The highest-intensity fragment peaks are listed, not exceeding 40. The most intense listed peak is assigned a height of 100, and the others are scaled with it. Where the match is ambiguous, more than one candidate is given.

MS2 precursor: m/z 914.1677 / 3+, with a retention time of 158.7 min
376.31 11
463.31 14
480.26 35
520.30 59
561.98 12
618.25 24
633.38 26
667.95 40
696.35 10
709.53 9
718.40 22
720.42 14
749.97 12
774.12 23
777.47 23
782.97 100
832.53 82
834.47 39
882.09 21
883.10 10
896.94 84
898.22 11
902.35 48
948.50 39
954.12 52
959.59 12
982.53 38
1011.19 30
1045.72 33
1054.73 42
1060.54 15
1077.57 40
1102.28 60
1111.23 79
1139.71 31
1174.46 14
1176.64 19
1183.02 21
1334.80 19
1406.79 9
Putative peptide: [TMT6plex]-EK[TMT6plex]GADYLVTEVENGGSLGSK[TMT6plex] 0.99
Mods: a TMT 6/10/11-plex tag on the N-terminus, a TMT 6/10/11-plex tag on K2 and a TMT 6/10/11-plex tag on K20
Calculated monoisotopic mass: 2739.4899 Da
Intensity explained: 89%
Cleavages seen: 15 of 19
Order not shown by the fragments: E1-D5
Peak labels:
376.31	y1
463.31	y2
520.30	y3
633.38	y4
720.42	y5
777.47	y6
834.47	y7
948.50	y8
1077.57	y9
1176.64	y10
1406.79	y12
959.59	b5
480.26	b5++
561.98	b6++
618.25	b7++
1334.80	b8
667.95	b8++
718.40	b9++
782.97	b10++
832.53	b11++
896.94	b12++
954.12	b13++
982.53	b14++
1011.19	b15++
1054.73	b16++
1111.23	b17++
1139.71	b18++
1060.54	y9-NH3
709.53	b9-H2O++
774.12	b10-H2O++
1045.72	b16-H2O++
1102.28	b17-H2O++

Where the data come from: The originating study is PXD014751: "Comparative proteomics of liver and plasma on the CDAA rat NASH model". The sample under study is from Rattus norvegicus. Conditions of this sample: strain: Han Wistar (RjHan:WI); time: 12 weeks on diet; diet: CDAA and CSAA animals mixed in one TMT plex. Digested with trypsin. Which instrument and fragmentation? Orbitrap Fusion Lumos and CID. MS2 resolution: low (0.5 m/z tolerance).